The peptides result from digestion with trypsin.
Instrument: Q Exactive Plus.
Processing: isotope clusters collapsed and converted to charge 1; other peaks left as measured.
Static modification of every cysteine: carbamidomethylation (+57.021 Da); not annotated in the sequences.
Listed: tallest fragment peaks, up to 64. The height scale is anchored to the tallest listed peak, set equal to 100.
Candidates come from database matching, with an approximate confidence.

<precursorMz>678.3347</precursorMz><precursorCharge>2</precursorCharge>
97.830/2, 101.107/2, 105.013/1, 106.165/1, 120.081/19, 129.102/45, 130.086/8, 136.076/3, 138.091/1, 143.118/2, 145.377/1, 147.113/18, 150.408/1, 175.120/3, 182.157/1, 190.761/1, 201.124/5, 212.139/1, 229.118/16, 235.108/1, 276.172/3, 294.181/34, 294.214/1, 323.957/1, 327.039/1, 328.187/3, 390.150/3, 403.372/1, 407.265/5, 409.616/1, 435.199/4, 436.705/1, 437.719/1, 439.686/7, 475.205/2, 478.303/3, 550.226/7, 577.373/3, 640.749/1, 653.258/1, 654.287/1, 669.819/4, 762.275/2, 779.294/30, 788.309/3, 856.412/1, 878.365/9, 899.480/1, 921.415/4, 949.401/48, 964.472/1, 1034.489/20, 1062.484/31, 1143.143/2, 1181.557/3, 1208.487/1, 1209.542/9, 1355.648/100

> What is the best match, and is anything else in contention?
RYDDNDVAIFK (almost certain)

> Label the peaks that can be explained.
- immonium K, 101.107
- immonium F, 120.081
- y1-18, 129.102
- y1-17, 130.086
- immonium Y, 136.076
- y1, 147.113
- y2-18, 276.172
- y2, 294.181
- b6^2, 390.150
- y3, 407.265
- b3, 435.199
- b7^2, 439.686
- b8^2, 475.205
- y4, 478.303
- b4, 550.226
- y5, 577.373
- parent-17^2, 669.819
- b6-17, 762.275
- b6, 779.294
- b7, 878.365
- b8, 949.401
- a9, 1034.489
- b9, 1062.484
- y10-18, 1181.557
- b10, 1209.542